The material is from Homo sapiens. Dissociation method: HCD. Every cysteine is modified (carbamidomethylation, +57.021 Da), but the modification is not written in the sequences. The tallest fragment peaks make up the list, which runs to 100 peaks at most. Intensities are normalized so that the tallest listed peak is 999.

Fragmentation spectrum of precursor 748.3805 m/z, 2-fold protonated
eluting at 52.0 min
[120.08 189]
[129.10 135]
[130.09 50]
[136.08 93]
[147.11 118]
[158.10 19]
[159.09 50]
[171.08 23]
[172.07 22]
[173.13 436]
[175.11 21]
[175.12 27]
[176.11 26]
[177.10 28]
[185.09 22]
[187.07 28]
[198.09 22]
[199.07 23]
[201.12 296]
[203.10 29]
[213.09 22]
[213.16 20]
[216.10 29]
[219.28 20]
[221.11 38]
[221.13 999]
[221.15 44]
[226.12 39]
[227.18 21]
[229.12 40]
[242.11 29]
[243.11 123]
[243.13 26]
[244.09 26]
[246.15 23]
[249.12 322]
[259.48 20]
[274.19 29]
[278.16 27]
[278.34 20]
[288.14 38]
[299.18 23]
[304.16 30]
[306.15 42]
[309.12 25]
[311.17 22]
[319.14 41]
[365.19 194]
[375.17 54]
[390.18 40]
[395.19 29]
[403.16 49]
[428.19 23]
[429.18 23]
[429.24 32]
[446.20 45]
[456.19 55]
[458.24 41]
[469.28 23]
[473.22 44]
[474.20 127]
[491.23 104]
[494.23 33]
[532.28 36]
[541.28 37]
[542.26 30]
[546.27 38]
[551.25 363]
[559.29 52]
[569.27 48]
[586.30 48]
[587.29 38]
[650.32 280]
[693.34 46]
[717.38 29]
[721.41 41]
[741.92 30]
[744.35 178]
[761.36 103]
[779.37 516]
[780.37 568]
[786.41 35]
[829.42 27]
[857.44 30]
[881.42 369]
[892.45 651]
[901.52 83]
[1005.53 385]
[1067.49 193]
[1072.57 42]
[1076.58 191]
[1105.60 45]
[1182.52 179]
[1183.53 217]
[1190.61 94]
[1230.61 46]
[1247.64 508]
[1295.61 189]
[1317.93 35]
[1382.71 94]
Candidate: TFGNALIEVGESMK
Confidence: 0.99
Modifications: none | Chemical formula: C65H106N16O22S | Theoretical neutral mass: 1494.7388 Da | Precursor mass error: +5.1 ppm | Share of listed intensity explained: 60% | Backbone bonds with an ion: 12 of 13 | Source protein: Endophilin-A3 (SH3GL3, Q99963) | Protein positions: 109-122 | Species: Homo sapiens | Measured neutral mass: 1494.746 Da
Peak identities:
221.13  a2
892.45  y8
779.37  y7
1247.64  y12
1005.53  y9
551.25  y5
249.12  b2
201.12  internal EV-CO
650.32  y6
365.19  y3
1076.58  y10
120.08  imm. F
129.10  y1-H2O
474.20  b5-NH3
243.11  internal GNA
147.11  y1
491.23  b5
761.36  y7-H2O
1190.61  y11
130.09  y1-NH3
403.16  b4-NH3
586.30  b6-H2O
1230.61  y12-NH3
473.22  b5-H2O
306.15  b3
319.14  internal FGN
390.18  internal FGNA
229.12  internal EV
288.14  b3-H2O
587.29  b6-NH3
494.23  y4
187.07  internal GE
829.42  b8-NH3
278.16  y2
243.13  internal IE
299.18  internal NAL
172.07  internal GN
227.18  internal LI